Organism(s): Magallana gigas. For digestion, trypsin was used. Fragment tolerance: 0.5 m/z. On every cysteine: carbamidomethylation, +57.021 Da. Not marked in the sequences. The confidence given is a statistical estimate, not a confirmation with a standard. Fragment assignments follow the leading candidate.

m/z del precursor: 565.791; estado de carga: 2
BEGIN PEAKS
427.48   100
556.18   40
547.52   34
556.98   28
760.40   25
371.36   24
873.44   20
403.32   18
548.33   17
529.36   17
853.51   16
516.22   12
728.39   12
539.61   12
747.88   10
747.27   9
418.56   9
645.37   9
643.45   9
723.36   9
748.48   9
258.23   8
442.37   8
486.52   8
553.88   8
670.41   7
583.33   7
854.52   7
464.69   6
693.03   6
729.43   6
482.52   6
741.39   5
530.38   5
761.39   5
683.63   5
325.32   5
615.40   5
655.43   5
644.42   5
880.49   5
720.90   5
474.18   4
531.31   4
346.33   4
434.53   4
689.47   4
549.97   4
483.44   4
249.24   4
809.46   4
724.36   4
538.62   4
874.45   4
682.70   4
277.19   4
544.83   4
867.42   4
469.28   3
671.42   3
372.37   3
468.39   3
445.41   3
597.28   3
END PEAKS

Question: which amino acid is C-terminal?
R, arginine.

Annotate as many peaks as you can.
346.33 -> y3 | 403.32 -> y4 | 516.22 -> y5 | 645.37 -> y6 | 760.40 -> y7 | 873.44 -> y8 | 258.23 -> b3 | 371.36 -> b4 | 615.40 -> b6 | 728.39 -> b7 | 597.28 -> b6-H2O | 372.37 -> b4 13C | 729.43 -> b7 13C | 761.39 -> y7 13C | 874.45 -> y8 13C

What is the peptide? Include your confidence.
  TGVIDEIGGNR, probability 0.99

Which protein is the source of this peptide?
Uncharacterized protein (A0A8W8KKI2), residues 86 to 96; number of other genes with the same peptide: 1.

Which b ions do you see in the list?
b3, b4, b6 and b7.